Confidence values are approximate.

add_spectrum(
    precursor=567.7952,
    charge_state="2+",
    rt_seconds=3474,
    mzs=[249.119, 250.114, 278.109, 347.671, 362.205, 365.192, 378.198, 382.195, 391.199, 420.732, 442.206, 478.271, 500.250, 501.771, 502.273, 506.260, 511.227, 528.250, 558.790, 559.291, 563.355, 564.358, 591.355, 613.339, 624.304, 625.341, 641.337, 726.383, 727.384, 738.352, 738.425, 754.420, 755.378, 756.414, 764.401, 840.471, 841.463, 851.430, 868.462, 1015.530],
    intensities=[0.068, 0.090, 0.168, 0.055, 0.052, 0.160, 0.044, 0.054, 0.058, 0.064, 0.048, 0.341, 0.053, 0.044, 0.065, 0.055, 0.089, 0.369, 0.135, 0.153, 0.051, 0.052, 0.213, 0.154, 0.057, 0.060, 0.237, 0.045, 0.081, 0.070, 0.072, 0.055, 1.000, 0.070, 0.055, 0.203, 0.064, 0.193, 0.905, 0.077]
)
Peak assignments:
y(2)-H2O	249.119
a(2)	250.114
b(2)	278.109
y(3)-H2O	362.205
int HIN	365.192
b(6)^2+	378.198
b(3)	391.199
y(7)-NH3^2+	420.732
int IHIN	478.271
y(8)-H2O^2+	501.771
y(8)-NH3^2+	502.273
b(4)-NH3	511.227
b(4)	528.250
prec-H2O^2+	558.790
prec-NH3^2+	559.291
a(5)	613.339
b(5)-NH3	624.304
b(5)	641.337
y(6)-H2O	726.383
y(6)-NH3	727.384
b(6)-NH3	738.352
b(6)	755.378
y(7)-NH3	840.471
b(7)-NH3	851.430
b(7)	868.462
b(8)	1015.530
Best candidate: NYIHINLFT (prob. 0.99)
Modified residues: none
Elemental formula: C54H79N13O14
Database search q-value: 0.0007
Source protein: Gastric inhibitory polypeptide receptor (GIPR, P48546)
Location: 170-178
Measured neutral mass: 1133.576 Da
Specificity: one end was not made by the enzyme
Order not shown by the fragments: N1-Y2

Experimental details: Species sampled: Homo sapiens. Recorded for this sample: strain: FreeStyle 293-F; material: cells; treatment: GIP (1-42); dose: 1 µM; time: 10 min. The protease here was trypsin.